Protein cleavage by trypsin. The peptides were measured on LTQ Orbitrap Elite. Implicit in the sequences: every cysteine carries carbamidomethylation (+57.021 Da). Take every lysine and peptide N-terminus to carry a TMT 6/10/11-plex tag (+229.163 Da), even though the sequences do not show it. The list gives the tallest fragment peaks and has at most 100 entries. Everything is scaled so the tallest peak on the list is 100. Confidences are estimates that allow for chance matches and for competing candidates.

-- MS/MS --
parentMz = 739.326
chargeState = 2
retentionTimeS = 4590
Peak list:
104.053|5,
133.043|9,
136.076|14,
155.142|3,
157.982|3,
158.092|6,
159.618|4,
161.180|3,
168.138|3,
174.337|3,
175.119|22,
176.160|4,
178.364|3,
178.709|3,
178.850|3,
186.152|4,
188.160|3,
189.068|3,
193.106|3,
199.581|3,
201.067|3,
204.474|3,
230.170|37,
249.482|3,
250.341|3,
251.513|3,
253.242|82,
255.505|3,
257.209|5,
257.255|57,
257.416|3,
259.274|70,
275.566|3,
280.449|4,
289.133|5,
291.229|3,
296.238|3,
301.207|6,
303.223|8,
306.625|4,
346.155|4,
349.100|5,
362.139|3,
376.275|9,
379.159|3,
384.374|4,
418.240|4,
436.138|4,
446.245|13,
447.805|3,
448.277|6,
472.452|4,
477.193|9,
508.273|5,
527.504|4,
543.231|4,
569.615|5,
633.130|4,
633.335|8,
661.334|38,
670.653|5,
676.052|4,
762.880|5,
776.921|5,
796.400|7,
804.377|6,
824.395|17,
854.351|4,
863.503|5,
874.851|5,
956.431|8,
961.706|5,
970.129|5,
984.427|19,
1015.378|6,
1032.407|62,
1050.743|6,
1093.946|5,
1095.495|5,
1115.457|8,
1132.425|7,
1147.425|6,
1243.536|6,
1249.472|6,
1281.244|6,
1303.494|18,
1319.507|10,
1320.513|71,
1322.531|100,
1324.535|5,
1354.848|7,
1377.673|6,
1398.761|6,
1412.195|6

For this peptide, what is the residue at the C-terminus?
R, arginine.

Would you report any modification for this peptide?
No, there is none to report.

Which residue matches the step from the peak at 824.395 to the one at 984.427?
The distance between the peaks is 160.032, which fits the residue mass of cysteine (C) with carbamidomethylation, 160.031.

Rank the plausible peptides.
TDSQYCMGMR (firm)

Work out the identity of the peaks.
y(8) (1032.407), b(4) (661.334), tag ion (230.170), y(1) (175.119), b(6) (984.427), b(5) (824.395), Y immonium (136.076), b(2) (446.245), y(4)-NH3 (477.193), C(cam) immonium (133.043), b(7) (1115.457), a(6) (956.431), a(1) (303.223), a(4) (633.335), a(5) (796.400), y(9) (1147.425), y(1)-NH3 (158.092), y(8)-NH3 (1015.378), internal-CMG (349.100), M immonium (104.053), y(2)-NH3 (289.133), y(3)-NH3 (346.155), internal-SQY (379.159)

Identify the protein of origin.
Tektin (MGAL_10B037938, A0A8B6HQ37), residues 462 to 471.

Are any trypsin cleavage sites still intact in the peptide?
No missed cleavages.